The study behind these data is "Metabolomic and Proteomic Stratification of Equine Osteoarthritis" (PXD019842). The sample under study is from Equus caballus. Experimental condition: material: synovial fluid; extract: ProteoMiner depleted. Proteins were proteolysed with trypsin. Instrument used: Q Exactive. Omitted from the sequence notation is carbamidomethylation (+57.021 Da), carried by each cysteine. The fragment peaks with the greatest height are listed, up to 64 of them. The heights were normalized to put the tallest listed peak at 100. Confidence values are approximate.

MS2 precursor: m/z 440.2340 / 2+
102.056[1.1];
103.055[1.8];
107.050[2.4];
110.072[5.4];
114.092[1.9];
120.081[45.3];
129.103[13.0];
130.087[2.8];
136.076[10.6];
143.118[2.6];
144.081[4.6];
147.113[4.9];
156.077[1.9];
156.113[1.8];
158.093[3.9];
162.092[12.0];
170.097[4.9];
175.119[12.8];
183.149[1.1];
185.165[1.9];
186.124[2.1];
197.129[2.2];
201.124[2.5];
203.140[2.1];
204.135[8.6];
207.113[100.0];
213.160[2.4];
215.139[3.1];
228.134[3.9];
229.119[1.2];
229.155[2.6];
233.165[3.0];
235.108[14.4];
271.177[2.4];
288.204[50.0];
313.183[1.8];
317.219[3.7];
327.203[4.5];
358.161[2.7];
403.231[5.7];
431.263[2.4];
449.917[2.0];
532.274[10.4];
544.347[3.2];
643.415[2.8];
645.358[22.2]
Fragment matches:
| m/z | ion |
|---|---|
| 207.113 | a2 |
| 288.204 | y2 |
| 120.081 | immonium F |
| 645.358 | y5 |
| 235.108 | b2 |
| 175.119 | y1 |
| 532.274 | y4 |
| 403.231 | y3 |
| 158.093 | y1-NH3 |
| 358.161 | int LED |
| 201.124 | int DI-CO |
| 271.177 | y2-NH3 |
| 229.119 | int DI |
| 102.056 | immonium E |
Call: SFLEDIR (prob. 50%) or SFLEDLR (prob. 50%)
Observed mass: 878.453 Da
Probable second peptide in the scan: SFVLNLGK [z=2] - y1 147.113, y2 204.135, y3 317.219, y4 431.263, y5 544.347, y6 643.415